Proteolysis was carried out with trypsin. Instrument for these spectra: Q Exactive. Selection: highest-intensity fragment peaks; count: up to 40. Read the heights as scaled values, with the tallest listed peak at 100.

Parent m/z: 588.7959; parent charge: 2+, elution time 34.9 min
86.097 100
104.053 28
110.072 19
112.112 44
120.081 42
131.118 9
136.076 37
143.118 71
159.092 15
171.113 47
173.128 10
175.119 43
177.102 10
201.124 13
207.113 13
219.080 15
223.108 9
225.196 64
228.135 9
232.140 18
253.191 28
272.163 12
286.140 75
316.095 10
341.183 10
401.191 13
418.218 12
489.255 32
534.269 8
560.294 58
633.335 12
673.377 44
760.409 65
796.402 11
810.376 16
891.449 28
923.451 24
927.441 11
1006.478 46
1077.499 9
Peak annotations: 175.119 y1, 232.140 y2, 418.218 y3, 489.255 y4, 560.294 y5, 673.377 y6, 760.409 y7, 891.449 y8, 1006.478 y9, 171.113 b2, 286.140 b3, 401.191 y3-NH3, 927.441 b9-H2O, 143.118 a2, 173.128 int SL-CO, 201.124 int SL, 219.080 int MS, 86.097 Imm-L/I, 104.053 Imm-M, 159.092 Imm-W
Top hit: VADMSLAAWGR, probability 99%
Calculated monoisotopic mass: 1175.5757 Da; Bond coverage: 9 of 10